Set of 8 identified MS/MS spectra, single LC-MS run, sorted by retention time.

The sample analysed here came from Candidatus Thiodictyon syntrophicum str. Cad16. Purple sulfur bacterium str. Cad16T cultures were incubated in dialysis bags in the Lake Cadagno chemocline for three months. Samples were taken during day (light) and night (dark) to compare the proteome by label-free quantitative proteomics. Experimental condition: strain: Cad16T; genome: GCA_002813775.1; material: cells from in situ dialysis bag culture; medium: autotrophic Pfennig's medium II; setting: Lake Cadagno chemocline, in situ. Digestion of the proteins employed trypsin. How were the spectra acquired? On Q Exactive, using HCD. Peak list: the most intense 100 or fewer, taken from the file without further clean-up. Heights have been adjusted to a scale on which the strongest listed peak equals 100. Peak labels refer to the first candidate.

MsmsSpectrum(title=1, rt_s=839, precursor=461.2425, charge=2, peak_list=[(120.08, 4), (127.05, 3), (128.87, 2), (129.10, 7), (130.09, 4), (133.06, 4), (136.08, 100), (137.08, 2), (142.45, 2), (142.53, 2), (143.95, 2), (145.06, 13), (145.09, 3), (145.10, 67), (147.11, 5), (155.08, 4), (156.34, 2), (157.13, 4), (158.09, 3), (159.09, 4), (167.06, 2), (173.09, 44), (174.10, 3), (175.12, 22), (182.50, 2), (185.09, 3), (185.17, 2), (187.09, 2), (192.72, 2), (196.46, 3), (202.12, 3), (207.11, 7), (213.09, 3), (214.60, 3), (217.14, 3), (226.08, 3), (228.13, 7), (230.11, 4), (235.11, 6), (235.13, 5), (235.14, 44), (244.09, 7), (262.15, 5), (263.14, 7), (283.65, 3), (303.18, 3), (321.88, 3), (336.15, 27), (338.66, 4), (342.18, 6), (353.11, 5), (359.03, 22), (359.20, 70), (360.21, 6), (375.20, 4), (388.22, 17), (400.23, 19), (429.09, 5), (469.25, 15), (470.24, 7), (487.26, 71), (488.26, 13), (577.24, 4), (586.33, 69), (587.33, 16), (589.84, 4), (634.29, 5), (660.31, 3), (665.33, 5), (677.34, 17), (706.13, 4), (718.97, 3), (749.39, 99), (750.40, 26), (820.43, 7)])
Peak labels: immonium Y at 136.08; immonium Y isotope at 137.08; a2+ at 145.10; b2-H2O+ at 155.08; y1-NH3+ at 158.09; b2+ at 173.09; b2+ isotope at 174.10; y1+ at 175.12; internal PS at 185.09; internal AY-CO at 207.11; internal VQ at 228.13; internal AY at 235.11; y4-H2O++ at 235.13; internal YV-CO at 235.14; y2+ at 262.15; internal YV at 263.14; b3+ at 336.15; y3-NH3+ at 342.18; y3+ at 359.20; y3+ isotope at 360.21; y6++ at 375.20; y4-H2O+ at 469.25; y4-NH3+ at 470.24; y4+ at 487.26; y4+ isotope at 488.26; y5+ at 586.33; y5+ isotope at 587.33; y6+ at 749.39; y6+ isotope at 750.40; y7+ at 820.43
Best candidate: TAYVQPSR
Estimated confidence: 99%
Runners-up: none close

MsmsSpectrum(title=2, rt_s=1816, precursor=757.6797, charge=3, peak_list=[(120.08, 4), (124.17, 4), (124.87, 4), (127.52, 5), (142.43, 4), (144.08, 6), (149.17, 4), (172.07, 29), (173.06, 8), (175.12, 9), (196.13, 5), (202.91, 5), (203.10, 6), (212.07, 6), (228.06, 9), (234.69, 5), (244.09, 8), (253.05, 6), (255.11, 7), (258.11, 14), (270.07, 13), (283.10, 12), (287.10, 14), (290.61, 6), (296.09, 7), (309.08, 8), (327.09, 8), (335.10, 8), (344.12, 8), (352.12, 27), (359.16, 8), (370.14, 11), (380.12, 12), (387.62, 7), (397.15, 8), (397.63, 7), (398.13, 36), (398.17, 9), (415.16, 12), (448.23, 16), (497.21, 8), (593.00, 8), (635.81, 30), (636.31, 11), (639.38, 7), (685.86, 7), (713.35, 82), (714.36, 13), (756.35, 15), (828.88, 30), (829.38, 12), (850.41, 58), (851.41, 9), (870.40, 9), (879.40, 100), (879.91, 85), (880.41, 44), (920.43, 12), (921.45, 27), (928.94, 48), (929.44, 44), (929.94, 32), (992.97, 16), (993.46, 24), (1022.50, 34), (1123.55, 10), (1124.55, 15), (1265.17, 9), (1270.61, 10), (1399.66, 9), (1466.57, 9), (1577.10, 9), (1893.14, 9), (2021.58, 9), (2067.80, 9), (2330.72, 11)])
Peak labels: immonium F at 120.08; a2+ at 144.08; b2+ at 172.07; internal GD at 173.06; y1+ at 175.12; internal TT at 203.10; internal DGA at 244.09; internal EQ at 258.11; b3-NH3+ at 270.07; b3+ at 287.10; b4-NH3+ at 327.09; b4+ at 344.12; internal TEQ at 359.16; b5-H2O+ at 397.15; b5-NH3+ at 398.13; b5+ at 415.16; y4+ at 448.23; y12++ at 635.81; y12++ isotope at 636.31; y7+ at 713.35; y7+ isotope at 714.36; y15++ at 828.88; y15++ isotope at 829.38; y8+ at 850.41; y8+ isotope at 851.41; y16-H2O++ at 870.40; y16++ at 879.40; y16++ isotope at 879.91; y16++ 2nd isotope at 880.41; y17-NH3++ at 920.43; y9+ at 921.45; y17++ at 928.94; y17++ isotope at 929.44; y17++ 2nd isotope at 929.94; y19++ at 992.97; y10+ at 1022.50; y11+ at 1123.55; y12+ at 1270.61; y13+ at 1399.66
Best candidate: NGDGAVTEQEFTTAHGAHMAAR
Estimated confidence: 99%
Runners-up: none close

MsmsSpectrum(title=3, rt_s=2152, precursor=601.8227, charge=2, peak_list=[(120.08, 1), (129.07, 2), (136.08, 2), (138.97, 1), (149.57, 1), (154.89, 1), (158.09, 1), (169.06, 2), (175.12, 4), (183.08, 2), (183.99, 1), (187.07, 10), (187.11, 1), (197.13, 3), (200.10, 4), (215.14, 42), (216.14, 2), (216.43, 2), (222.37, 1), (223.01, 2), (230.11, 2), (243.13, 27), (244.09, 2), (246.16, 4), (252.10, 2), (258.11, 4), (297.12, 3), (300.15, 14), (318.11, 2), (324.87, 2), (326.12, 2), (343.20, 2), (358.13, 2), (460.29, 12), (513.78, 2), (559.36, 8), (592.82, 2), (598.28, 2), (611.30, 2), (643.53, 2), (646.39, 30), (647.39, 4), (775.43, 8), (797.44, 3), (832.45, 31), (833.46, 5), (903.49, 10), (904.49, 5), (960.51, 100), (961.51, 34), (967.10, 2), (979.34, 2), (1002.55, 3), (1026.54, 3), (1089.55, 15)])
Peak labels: internal GA at 129.07; y1-NH3+ at 158.09; internal EG-H2O at 169.06; y1+ at 175.12; internal EG at 187.07; a2+ at 215.14; a2+ isotope at 216.14; b2+ at 243.13; y2+ at 246.16; internal EGA at 258.11; b3+ at 300.15; y4+ at 460.29; y5+ at 559.36; precursor-H2O++ at 592.82; y6+ at 646.39; y6+ isotope at 647.39; y7+ at 775.43; y8+ at 832.45; y8+ isotope at 833.46; y9+ at 903.49; y9+ isotope at 904.49; y10+ at 960.51; y10+ isotope at 961.51; y11+ at 1089.55
Best candidate: IEGAGESVTLAR
Estimated confidence: 99%
Runners-up: none close

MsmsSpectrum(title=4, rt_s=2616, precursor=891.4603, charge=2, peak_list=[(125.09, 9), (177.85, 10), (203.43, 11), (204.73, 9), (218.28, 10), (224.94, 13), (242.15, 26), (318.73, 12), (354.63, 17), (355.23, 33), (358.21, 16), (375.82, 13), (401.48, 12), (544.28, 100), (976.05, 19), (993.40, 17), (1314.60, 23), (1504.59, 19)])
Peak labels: b3+ at 242.15; b4+ at 355.23; y5+ at 544.28; y12+ at 1314.60
Best candidate: AAVLIEQAQAQDPSNAR
Estimated confidence: 90%
Runners-up: none close

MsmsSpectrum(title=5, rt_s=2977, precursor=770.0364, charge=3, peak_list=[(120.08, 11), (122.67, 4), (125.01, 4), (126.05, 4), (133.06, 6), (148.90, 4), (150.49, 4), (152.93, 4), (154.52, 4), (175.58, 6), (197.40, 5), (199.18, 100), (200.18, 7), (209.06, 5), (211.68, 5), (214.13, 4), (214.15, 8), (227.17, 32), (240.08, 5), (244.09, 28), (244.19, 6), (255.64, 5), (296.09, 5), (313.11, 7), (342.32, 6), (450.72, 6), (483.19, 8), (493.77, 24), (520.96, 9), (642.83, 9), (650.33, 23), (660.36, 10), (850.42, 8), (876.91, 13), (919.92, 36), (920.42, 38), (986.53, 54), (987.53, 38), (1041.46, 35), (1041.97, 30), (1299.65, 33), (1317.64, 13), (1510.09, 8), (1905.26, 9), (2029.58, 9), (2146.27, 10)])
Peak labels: immonium F at 120.08; a2+ at 199.18; a2+ isotope at 200.18; b2+ at 227.17; internal DQ at 244.09; y8++ at 493.77; y5+ at 660.36; y16++ at 919.92; y16++ isotope at 920.42; y8+ at 986.53; y8+ isotope at 987.53; y18++ at 1041.46; y18++ isotope at 1041.97; y11+ at 1317.64
Best candidate: LLDQSSFAESEDPTQVREEK
Estimated confidence: 90%
Runners-up: none close

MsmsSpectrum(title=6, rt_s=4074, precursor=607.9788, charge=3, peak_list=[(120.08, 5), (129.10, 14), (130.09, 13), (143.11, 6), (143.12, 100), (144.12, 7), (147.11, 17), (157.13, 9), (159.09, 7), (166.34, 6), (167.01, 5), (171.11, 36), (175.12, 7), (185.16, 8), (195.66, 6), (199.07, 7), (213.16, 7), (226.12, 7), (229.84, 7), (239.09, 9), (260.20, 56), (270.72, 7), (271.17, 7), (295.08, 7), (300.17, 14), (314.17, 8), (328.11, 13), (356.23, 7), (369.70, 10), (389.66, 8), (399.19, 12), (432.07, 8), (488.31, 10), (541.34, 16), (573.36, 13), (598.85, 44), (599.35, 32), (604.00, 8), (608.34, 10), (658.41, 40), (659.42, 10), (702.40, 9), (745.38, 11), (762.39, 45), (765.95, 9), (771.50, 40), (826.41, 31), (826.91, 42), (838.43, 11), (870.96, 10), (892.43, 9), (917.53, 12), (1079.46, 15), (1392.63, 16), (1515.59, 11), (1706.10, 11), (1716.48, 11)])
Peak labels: y1-H2O+ at 129.10; y1-NH3+ at 130.09; a2+ at 143.12; a2+ isotope at 144.12; y1+ at 147.11; b2+ at 171.11; y2+ at 260.20; internal VVD at 314.17; y5+ at 573.36; y6+ at 702.40; y14++ at 826.41; y14++ isotope at 826.91; b15++ at 838.43; b8+ at 892.43
Best candidate: GLETDRYGLDEVVDLK
Estimated confidence: 90%
Runners-up: none close

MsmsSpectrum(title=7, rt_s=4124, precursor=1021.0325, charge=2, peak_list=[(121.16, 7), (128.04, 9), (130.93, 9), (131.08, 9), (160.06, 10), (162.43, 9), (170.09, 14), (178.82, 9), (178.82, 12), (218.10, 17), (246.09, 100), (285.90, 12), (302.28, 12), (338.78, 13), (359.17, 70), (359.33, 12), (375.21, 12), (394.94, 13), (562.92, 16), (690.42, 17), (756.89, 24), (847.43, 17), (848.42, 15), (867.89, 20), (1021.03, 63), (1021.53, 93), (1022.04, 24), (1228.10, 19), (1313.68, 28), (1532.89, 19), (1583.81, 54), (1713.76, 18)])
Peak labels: a2+ at 218.10; b2+ at 246.09; b3+ at 359.17; y15++ at 756.89; precursor++ at 1021.03; precursor++ isotope at 1021.53; precursor++ 2nd isotope at 1022.04; y12+ at 1313.68; y16+ at 1583.81
Best candidate: NMIVAGAAGVHFEDQLAAVK
Estimated confidence: 90%
Runners-up: none close

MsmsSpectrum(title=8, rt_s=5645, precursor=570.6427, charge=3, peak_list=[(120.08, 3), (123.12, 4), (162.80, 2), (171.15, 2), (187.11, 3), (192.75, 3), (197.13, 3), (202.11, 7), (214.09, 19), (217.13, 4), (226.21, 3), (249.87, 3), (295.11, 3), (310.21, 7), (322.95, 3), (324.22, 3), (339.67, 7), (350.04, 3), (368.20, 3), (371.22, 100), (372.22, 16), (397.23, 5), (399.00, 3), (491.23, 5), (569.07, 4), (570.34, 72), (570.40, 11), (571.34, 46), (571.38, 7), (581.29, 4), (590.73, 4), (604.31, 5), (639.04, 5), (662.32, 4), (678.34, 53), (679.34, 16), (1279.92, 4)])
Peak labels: immonium F at 120.08; b2+ at 295.11; internal PVL at 310.21; y5++ at 339.67; b4+ at 491.23; y4+ at 581.29; b5+ at 604.31; y5+ at 678.34; y5+ isotope at 679.34
Best candidate: FM[+15.9949]PVLLTTLPFMQR
Estimated confidence: 90%
Runners-up: none close